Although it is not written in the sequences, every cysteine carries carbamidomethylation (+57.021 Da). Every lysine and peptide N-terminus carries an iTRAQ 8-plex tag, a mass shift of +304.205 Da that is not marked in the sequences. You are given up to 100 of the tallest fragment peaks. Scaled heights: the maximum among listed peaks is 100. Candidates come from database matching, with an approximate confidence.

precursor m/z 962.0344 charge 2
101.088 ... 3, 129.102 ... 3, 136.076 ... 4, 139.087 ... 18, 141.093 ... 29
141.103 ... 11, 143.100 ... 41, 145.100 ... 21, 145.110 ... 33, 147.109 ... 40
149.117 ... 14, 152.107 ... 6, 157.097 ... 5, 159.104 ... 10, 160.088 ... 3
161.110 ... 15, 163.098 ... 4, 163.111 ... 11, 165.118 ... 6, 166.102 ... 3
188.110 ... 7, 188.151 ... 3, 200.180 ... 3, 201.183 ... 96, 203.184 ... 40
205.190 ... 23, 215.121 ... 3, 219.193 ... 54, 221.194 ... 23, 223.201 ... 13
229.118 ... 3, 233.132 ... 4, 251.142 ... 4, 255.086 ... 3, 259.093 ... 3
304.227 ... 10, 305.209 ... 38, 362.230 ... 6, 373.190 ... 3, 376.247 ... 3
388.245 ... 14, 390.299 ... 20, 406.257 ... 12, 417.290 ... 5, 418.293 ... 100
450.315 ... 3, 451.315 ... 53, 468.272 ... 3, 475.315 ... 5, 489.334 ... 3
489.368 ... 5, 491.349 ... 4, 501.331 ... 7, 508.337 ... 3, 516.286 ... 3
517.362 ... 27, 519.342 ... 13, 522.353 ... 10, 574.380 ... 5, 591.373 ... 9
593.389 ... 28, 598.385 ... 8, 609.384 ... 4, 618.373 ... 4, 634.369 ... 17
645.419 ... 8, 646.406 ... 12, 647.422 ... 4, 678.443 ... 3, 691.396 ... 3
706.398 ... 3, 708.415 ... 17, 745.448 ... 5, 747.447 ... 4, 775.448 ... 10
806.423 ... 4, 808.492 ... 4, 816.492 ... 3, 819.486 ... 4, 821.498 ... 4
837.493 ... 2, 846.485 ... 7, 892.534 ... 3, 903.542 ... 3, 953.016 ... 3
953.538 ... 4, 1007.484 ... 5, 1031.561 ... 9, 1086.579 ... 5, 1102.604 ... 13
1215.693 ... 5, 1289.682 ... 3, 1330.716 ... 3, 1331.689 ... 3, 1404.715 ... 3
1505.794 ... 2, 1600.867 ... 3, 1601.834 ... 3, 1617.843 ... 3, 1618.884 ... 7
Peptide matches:
- IVGAYYDLDTGK (prob. 99%)
Formula: C74[13C]14H139N19[15N]2O26
Error: -3.5 ppm
Share of listed intensity explained: 25%
Cleavages seen: 8 of 11
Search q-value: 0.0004
Species: Microcystis aeruginosa
Measured neutral mass: 1922.054 Da
Order taken from the database: Y5-D7, L8-D9
Annotation:
- 136.076: Imm-Y
- 305.209: intact tag
- 390.299: a1
- 418.293: b1
- 451.315: y1
- 489.368: a2
- 508.337: y2
- 517.362: b2
- 574.380: b3
- 591.373: y3-H2O
- 609.384: y3
- 645.419: b4
- 706.398: y4-H2O
- 819.486: y5-H2O
- 837.493: y5
- 1086.579: b7

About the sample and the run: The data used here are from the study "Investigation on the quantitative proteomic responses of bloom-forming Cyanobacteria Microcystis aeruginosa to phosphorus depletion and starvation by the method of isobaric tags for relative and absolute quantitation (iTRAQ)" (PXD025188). Biological source: Microcystis aeruginosa. Cleavage enzyme: trypsin. Instrument and fragmentation method: Q Exactive HF, HCD.